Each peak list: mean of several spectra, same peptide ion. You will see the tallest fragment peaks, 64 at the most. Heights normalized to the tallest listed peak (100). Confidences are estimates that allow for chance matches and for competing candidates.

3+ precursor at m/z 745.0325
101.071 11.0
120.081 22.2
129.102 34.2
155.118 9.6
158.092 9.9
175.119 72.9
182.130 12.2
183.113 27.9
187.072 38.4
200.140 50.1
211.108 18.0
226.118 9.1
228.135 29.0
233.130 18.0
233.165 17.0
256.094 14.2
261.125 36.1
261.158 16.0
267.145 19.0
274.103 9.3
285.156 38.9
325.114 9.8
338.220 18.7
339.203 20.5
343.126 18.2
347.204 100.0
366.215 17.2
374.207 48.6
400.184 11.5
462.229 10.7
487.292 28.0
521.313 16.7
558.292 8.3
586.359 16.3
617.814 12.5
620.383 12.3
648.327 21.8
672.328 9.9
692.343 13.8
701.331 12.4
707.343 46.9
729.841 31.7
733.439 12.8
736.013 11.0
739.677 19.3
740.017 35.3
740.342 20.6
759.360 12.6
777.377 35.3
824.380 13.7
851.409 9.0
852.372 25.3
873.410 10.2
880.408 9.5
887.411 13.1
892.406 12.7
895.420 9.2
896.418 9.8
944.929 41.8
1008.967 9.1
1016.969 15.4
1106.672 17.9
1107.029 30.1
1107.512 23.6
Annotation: 175.119 (y1); 347.204 (y3); 462.229 (y4); 648.327 (y6); 777.377 (y7); 892.406 (y8); 187.072 (b2); 274.103 (b3); 158.092 (y1-NH3); 759.360 (y7-H2O); 256.094 (b3-H2O); 228.135 (int(AVG))
Likeliest peptide: DASS[+42.0106]IAVGEVISAVDESVDATR, good
Modified residues: acetylation on S4 | Chemical formula: C92H153N25O39 | Calculated monoisotopic mass: 2232.0758 Da | Intensity explained: 26% | Cleavages seen: 8 of 21 | Residues the ladder does not order: D1-A2, S4-V14, S17-V18, A20-T21

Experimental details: organism=Escherichia coli. Peptides were fragmented with HCD.